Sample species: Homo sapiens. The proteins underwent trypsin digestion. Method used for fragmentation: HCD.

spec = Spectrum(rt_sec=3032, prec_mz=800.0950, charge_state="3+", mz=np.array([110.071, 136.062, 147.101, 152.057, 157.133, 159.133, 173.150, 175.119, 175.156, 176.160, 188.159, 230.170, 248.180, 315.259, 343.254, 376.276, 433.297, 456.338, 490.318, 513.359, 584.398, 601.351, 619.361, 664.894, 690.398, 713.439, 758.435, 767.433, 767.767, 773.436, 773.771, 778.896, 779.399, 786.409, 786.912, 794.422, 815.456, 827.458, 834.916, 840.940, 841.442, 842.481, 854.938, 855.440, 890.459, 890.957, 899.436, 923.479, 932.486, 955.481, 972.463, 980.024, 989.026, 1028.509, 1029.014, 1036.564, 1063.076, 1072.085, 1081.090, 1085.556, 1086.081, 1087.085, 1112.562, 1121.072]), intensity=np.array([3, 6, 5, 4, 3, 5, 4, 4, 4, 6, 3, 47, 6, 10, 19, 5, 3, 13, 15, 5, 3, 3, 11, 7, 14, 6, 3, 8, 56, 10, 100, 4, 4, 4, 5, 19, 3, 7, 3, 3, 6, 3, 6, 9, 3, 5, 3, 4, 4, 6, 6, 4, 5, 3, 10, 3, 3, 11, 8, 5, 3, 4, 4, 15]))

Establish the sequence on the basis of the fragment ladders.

The neutral mass of the precursor (m/z 800.0950, 3+) is 2397.263 Da.

We read the y series from the C-terminus, starting from water plus a proton (19.018):
y1 376.276: +357.258 = K(+229.16)
y2 433.297: +57.021 = G
y3 490.318: +57.021 = G
y4 619.361: +129.043 = E
y5 690.398: +71.037 = A
y6 827.458: +137.060 = H
MH+ minus the last y ion: 1570.81 = an unassigned stretch

b ladder as read from the N-terminus, with a proton (1.007) as the base:
b1 343.254: +342.247 = L/I with the terminal +229.16
b2 456.338: +113.084 = L/I
b3 513.359: +57.021 = G
b4 584.398: +71.039 = A
b5 713.439: +129.041 = E
b6 842.481: +129.042 = E

From b 842.481, y 827.458 and the neutral mass: 729.34 = an unassigned stretch

What the steps support is (tmt)-LLGAEE{729.34}HAEGGK(tmt); they leave the rest open. I and L are not distinguished.

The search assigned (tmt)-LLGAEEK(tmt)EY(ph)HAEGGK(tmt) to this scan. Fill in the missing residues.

- K(tmt)EY(ph): calculated 729.330, observed 729.34
Calculated mass 2397.255 Da; observed 2397.263 Da.

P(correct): 99%
Ion assignments: 376.276 [y1 +K(tmt)] | 433.297 [y2 +G] | 490.318 [y3 +G] | 619.361 [y4 +E] | 690.398 [y5 +A] | 827.458 [y6 +H] | 778.896 [y9++ +K(tmt)EY(ph)] | 1028.509 [y14++] | 343.254 [b1 +(tmt)-L] | 456.338 [b2 +L] | 513.359 [b3 +G] | 584.398 [b4 +A] | 713.439 [b5 +E] | 842.481 [b6 +E] | 664.894 [b8++ +K(tmt)E] | 786.409 [b9++ +Y(ph)] | 854.938 [b10++ +H] | 890.459 [b11++ +A] | 601.351 [y4-H2O] | 315.259 [a1] | 767.433 [prec-H3PO4+++] | 794.422 [prec-NH3+++] | 110.071 [imm. H] | 230.170 [intact tag] | 779.399 [y9++ iso1] | 786.912 [b9++ iso1] | 855.440 [b10++ iso1] | 890.957 [b11++ iso1]